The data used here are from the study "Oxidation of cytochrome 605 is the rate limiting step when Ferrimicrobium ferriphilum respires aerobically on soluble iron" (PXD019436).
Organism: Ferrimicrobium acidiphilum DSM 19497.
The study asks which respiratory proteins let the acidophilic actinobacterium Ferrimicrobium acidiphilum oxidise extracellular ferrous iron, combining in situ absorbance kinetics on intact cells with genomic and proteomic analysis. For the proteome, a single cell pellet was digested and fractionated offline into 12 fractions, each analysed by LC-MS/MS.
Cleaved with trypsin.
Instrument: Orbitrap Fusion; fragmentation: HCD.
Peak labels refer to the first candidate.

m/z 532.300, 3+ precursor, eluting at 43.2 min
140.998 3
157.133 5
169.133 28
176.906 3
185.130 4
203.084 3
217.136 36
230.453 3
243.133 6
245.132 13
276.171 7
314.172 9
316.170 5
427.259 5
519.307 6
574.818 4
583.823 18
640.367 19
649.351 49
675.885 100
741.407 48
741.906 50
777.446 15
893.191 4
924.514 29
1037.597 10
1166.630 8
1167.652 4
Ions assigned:
| m/z | ion |
|---|---|
| 157.133 | int AL-CO |
| 185.130 | int AL |
| 203.084 | int MA |
| 217.136 | a2 |
| 243.133 | int LE |
| 245.132 | b2 |
| 276.171 | int FK |
| 314.172 | int ALE |
| 316.170 | b3 |
| 427.259 | int ALEL |
| 519.307 | y8^2 |
| 574.818 | y9-H2O^2 |
| 583.823 | y9^2 |
| 640.367 | y10^2 |
| 649.351 | y5 |
| 675.885 | y11^2 |
| 741.407 | y12^2 |
| 741.906 | y12^2 isotope |
| 777.446 | y6 |
| 924.514 | y7 |
| 1037.597 | y8 |
Assignment: LMALELFKPFVMR, probability 99%
Modified residues: none | Elemental formula: C76H123N17O16S2 | Theoretical neutral mass: 1593.8775 Da | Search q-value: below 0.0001 | Source protein: DNA-directed RNA polymerase subunit beta' (rpoC, A0A0D8FX28) | Organism: Ferrimicrobium acidiphilum | Precursor neutral mass: 1593.878 Da